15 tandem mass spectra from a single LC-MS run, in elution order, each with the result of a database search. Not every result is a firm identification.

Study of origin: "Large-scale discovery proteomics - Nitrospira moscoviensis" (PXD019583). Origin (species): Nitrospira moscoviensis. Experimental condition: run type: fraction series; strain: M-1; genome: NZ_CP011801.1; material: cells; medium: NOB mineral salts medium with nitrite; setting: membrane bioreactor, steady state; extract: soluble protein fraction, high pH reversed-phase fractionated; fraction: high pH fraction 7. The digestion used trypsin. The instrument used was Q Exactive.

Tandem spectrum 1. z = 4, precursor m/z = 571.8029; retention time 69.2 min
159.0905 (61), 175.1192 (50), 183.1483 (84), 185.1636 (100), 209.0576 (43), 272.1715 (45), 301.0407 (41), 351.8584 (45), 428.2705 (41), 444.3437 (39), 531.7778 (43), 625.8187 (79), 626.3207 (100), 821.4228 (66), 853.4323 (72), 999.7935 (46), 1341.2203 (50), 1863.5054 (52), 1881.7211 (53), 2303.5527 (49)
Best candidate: VLIDHGDAVISTC[Carbamidomethyl]VLFDRPR isolated at M+1 (90%)
Molecular formula: C100H163N29O30S | Organism: Nitrospira moscoviensis
Annotated peaks: 626.3207 y10^2+ M+1; 185.1636 a2; 625.8187 y10^2+; 853.4323 y15^2+; 821.4228 b8; 175.1192 y1; 272.1715 y2; 531.7778 y8^2+; 428.2705 y3

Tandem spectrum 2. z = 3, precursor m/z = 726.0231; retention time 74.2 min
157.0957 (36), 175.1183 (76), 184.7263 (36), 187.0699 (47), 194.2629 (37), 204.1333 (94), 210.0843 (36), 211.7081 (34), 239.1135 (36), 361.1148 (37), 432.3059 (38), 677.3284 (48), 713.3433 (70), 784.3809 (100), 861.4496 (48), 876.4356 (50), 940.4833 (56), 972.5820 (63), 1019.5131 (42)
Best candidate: MVTHMIAVGESTGALDNMLGK isolated at M+1 (90%)
Molecular formula: C91H155N25O30S3 | Organism: Nitrospira moscoviensis
Annotated peaks: 784.3809 b7; 204.1333 y2; 713.3433 b6; 861.4496 y8; 677.3284 y6; 187.0699 int GE; 1019.5131 y10; 361.1148 int DNM; 157.0957 int VG; 239.1135 int TH

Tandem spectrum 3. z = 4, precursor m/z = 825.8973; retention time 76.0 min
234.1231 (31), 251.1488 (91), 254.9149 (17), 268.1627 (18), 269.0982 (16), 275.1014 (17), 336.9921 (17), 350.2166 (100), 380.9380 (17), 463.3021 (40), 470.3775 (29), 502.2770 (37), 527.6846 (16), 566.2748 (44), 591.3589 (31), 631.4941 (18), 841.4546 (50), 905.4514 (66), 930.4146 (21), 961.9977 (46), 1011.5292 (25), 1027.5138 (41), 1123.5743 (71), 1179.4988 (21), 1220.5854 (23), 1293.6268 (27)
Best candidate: IHVIGASNEQNGMFSVEKHEWPIEPFM[Oxidation]R isolated at M+2 (65%); alternatively IHVIGASNEQN[Deamidated]GMFSVEKHEWPIEPFM[Oxidation]R isolated at M+1 (20%)
Either deamidation, or the instrument picked a heavier isotope.
Organism: Nitrospira moscoviensis
Annotated peaks (first sequence): 350.2166 b3; 251.1488 b2; 905.4514 y7; 841.4546 y7-CH4SO; 566.2748 y4; 463.3021 b4; 502.2770 y4-CH4SO; 591.3589 b6; 1293.6268 b23-H2O^2+; 1220.5854 b12

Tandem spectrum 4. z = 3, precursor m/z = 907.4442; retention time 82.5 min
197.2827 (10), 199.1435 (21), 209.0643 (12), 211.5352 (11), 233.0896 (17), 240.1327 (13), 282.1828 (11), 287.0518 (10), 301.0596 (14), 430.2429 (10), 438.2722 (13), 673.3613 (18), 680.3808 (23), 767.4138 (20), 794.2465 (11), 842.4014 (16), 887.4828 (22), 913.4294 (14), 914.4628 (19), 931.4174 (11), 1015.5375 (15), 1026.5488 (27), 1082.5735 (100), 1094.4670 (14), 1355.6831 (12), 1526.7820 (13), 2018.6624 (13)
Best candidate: YSTPGPAGAEYVAVC[Carbamidomethyl]LPAFSPATVHR isolated at M+2 (60%)
Annotated peaks: 1082.5735 y10; 680.3808 y6; 767.4138 y7; 233.0896 b2-H2O; 1094.4670 b11; 1355.6831 y12; 931.4174 b10; 282.1828 int LPA

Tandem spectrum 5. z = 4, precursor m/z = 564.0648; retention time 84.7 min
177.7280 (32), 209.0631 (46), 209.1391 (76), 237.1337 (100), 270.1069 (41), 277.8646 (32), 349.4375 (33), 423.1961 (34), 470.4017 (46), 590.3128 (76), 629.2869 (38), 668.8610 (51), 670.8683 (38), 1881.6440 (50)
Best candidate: HVADLPALLHPGDLLVLNDTK isolated at M+2 (60%)
Annotated peaks: 237.1337 b2; 209.1391 a2; 590.3128 y5; 668.8610 b13^2+; 270.1069 int PGD; 423.1961 b4

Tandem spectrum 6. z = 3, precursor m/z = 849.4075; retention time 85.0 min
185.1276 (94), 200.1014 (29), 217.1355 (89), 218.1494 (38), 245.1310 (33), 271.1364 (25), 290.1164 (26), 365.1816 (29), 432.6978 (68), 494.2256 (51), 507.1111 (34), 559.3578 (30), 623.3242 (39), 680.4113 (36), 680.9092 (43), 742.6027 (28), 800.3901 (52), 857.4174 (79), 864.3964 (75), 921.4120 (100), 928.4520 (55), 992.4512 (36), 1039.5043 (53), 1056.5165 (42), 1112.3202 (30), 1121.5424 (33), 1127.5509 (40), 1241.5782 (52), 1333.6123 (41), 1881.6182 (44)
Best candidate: VFKIDDYSAMAIAGAAGPC[Carbamidomethyl]IEM[Oxidation]AK isolated at M+1 (90%)
Molecular formula: C111H177N27O35S3 | Organism: Nitrospira moscoviensis
Annotated peaks: 921.4120 y8; 857.4174 y8-CH4SO; 864.3964 y7; 432.6978 y7^2+; 928.4520 y9-CH4SO; 1039.5043 b9; 800.3901 y7-CH4SO; 1241.5782 b11; 494.2256 y4; 1127.5509 y12-CH4SO; 218.1494 y2; 992.4512 y9; 365.1816 y3; 200.1014 int AGA; 290.1164 int SAM; 271.1364 int AGAA

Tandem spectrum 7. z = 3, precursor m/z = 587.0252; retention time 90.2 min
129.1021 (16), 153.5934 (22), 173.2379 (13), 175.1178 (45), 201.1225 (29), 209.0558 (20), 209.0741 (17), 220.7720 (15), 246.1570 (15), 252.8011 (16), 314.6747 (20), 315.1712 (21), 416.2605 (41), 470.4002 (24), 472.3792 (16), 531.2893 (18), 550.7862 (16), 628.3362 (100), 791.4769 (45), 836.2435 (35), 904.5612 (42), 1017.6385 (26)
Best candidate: DIPRPIVLLLPDAAVR isolated at M+1 (90%)
Molecular formula: C81H140N22O21 | Organism: Nitrospira moscoviensis
Annotated peaks: 628.3362 y6; 175.1178 y1; 791.4769 b7; 904.5612 b8; 416.2605 y4; 201.1225 a2; 1017.6385 b9; 314.6747 y6^2+; 531.2893 y5

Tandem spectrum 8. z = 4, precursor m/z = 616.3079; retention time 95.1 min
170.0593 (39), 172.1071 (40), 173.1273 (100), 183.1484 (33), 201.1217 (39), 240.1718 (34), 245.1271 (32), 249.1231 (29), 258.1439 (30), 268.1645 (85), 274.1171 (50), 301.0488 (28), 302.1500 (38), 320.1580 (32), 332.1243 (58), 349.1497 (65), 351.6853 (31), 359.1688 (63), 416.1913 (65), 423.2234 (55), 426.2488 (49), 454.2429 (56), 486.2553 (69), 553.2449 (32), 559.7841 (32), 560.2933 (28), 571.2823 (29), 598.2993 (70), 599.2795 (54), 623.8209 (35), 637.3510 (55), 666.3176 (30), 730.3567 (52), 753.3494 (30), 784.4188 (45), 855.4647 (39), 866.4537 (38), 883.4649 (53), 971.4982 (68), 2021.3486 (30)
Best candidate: LHHDQVLAGFAGATADAFTLFEK isolated at M+3 (90%)
Molecular formula: C113H167N29O33 | Organism: Nitrospira moscoviensis
Annotated peaks: 598.2993 y11-H2O^2+; 486.2553 b9^2+; 971.4982 b9; 637.3510 y5; 423.2234 y3; 730.3567 b6; 784.4188 y6; 855.4647 y7; 302.1500 int AFT-H2O; 623.8209 b12^2+; 559.7841 b10^2+; 320.1580 int AFT; 258.1439 y2-H2O

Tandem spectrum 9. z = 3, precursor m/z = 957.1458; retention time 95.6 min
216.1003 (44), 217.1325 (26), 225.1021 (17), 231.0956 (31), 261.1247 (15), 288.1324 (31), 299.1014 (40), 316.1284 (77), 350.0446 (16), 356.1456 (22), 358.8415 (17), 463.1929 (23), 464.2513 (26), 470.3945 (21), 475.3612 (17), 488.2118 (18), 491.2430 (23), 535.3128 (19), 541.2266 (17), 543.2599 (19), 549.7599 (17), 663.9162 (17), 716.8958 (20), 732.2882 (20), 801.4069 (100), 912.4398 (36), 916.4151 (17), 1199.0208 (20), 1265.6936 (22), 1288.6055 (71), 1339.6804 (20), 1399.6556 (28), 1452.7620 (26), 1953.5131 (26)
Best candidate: WEFATAVAGHVLGIQPFDQPNVQESK isolated at M+1 (90%)
Molecular formula: C131H194N34O39 | Organism: Nitrospira moscoviensis
Annotated peaks: 801.4069 y7; 316.1284 b2; 1288.6055 y11; 912.4398 y8-NH3; 288.1324 a2; 1399.6556 y12-NH3; 1452.7620 b14; 491.2430 y4; 463.1929 b3; 1339.6804 b13; 488.2118 int QPFD

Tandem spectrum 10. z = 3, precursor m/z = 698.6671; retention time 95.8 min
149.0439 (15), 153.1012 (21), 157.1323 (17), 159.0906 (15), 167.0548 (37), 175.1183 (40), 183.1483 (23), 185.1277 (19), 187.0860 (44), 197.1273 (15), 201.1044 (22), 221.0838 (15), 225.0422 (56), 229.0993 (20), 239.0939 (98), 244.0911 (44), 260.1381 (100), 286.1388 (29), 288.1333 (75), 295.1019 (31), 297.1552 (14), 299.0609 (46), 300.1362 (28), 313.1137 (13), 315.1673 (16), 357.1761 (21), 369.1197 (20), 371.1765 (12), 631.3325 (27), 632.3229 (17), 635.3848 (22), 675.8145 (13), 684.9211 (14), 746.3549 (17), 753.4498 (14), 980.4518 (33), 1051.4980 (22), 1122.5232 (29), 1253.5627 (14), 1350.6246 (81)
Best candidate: TWLGDAVPMAASFDTAFHR isolated at M+1 (99%)
Molecular formula: C95H137N25O27S | Organism: Nitrospira moscoviensis
Annotated peaks: 260.1381 a2; 1350.6246 y12; 288.1333 b2; 244.0911 int GDA; 175.1183 y1; 980.4518 y8; 1122.5232 y10; 286.1388 int LGD; 300.1362 int PMA; 631.3325 y5; 1051.4980 y9; 357.1761 int LGDA; 746.3549 y6; 159.0906 imm(W); 1253.5627 y11; 675.8145 y12^2+; 371.1765 int PMAA

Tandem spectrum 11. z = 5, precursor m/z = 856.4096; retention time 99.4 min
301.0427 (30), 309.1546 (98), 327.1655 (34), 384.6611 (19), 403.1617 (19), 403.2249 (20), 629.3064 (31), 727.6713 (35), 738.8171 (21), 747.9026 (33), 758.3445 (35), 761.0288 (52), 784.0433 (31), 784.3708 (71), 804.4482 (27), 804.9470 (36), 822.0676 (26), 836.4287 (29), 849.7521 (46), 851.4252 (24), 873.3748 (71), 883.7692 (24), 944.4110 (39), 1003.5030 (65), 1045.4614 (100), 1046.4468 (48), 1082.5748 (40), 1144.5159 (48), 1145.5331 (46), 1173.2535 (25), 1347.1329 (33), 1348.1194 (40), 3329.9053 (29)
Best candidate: AC[Carbamidomethyl]ELAASHNQHLFDTLYHAVALTEPGATLVTADEQYYR isolated at M+2 (50%); alternatively AC[Carbamidomethyl]ELAASHN[Deamidated]QHLFDTLYHAVALTEPGATLVTADEQYYR isolated at M+1 (10%)
Either deamidation, or the instrument picked a heavier isotope.
Annotated peaks (first sequence): 1045.4614 y8; 784.3708 b21^3+ M+1; 873.3748 y6; 1144.5159 y9; 944.4110 y7; 758.3445 y5; 327.1655 int PGAT; 1347.1329 b24^2+; 629.3064 y4; 784.0433 b21^3+; 403.1617 int C[Carbamidomethyl]EL

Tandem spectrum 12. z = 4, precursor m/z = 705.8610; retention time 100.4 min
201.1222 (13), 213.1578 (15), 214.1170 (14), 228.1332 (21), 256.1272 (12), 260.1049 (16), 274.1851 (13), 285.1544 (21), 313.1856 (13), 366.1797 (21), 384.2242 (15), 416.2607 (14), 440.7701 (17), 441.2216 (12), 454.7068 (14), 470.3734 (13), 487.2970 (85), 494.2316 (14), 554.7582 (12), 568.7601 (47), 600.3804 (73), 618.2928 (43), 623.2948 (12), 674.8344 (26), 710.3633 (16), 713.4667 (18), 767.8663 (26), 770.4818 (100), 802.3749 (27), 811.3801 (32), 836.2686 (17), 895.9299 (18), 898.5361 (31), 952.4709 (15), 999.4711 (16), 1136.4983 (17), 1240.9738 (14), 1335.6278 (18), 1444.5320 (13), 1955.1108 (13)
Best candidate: DLHQYDINHVIADSPAMQGLLAQIR isolated at M+2 (99%)
Molecular formula: C123H196N36O38S | Organism: Nitrospira moscoviensis
Annotated peaks: 770.4818 y7; 487.2970 y4; 600.3804 y5; 568.7601 b9^2+; 618.2928 b10^2+; 811.3801 b14^2+; 898.5361 y8; 802.3749 b14-H2O^2+; 674.8344 b11^2+; 767.8663 b13^2+; 366.1797 b3; 228.1332 int IN; 713.4667 y6; 1136.4983 b9; 710.3633 b12^2+; 260.1049 int MQ; 213.1578 int VI; 494.2316 b4; 416.2607 y3; 201.1222 a2; 313.1856 int LAQ; 256.1272 int SPA

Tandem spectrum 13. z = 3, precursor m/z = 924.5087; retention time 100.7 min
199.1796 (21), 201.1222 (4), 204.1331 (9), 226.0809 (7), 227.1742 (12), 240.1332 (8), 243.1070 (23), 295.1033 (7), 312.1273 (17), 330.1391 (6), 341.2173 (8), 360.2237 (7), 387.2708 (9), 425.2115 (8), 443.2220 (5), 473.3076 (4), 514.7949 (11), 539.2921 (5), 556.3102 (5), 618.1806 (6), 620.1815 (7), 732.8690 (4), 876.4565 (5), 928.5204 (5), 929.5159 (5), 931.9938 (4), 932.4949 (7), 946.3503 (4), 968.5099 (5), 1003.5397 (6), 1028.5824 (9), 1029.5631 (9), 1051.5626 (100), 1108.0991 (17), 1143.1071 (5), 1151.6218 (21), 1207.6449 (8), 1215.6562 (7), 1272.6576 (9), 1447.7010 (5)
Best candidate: IINQSLPAALATLGYTDEQIRDIVR isolated at M+1 (90%)
Molecular formula: C122H204N34O39 | Organism: Nitrospira moscoviensis
Annotated peaks: 1051.5626 y19^2+; 243.1070 int NQ; 199.1796 a2; 1151.6218 y21^2+; 312.1273 int NQS-H2O; 1108.0991 y20^2+; 227.1742 b2; 514.7949 y8^2+; 387.2708 y3; 1272.6576 y23^2+; 1028.5824 y8; 240.1332 int PAA; 341.2173 b3; 1215.6562 y22^2+; 932.4949 y16^2+ M+1; 330.1391 int NQS; 443.2220 int INQS; 556.3102 b5; 1447.7010 y12-NH3; 1143.1071 y21-NH3^2+; 201.1222 int SL; 931.9938 y16^2+; 732.8690 y12^2+

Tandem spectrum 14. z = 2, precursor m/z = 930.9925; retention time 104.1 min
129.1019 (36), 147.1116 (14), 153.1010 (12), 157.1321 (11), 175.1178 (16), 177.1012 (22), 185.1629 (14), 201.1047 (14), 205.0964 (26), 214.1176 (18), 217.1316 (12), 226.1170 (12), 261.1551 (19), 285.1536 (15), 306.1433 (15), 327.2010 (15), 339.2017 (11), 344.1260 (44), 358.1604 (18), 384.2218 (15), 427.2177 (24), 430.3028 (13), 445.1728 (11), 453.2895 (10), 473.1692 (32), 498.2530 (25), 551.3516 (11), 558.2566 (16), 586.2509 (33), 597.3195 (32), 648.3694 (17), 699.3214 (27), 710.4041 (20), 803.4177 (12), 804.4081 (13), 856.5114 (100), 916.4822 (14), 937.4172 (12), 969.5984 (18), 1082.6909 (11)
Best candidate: GFTPMDELIPSIEAVIK isolated at M+1 (90%)
Molecular formula: C85H138N18O26S | Organism: Nitrospira moscoviensis
Annotated peaks: 856.5114 y8; 344.1260 int PMD; 129.1019 y1-H2O; 586.2509 int PMDEL; 597.3195 int PSIEAV; 473.1692 int PMDE; 205.0964 b2; 498.2530 int PSIEA; 427.2177 int PSIE; 177.1012 a2; 358.1604 int DEL; 969.5984 y9; 306.1433 b3; 147.1116 y1; 430.3028 y4; 445.1728 int TPMD; 1082.6909 y10

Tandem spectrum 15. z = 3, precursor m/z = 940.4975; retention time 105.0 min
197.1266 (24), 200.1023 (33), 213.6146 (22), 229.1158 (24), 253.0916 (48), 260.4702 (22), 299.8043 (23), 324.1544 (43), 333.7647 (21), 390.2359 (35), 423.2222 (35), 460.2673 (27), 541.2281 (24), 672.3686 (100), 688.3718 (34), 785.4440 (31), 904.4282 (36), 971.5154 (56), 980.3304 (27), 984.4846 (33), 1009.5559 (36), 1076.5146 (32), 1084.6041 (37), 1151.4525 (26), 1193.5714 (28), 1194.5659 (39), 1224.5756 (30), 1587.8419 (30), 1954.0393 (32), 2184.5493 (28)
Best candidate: HDPISPEAFAQLVQQAIADLPPPYAK isolated at M+3 (60%)
Annotated peaks: 672.3686 y6; 971.5154 y9; 253.0916 b2; 1194.5659 b11 M+1; 1084.6041 y10; 423.2222 int DLPP; 785.4440 y7; 1193.5714 b11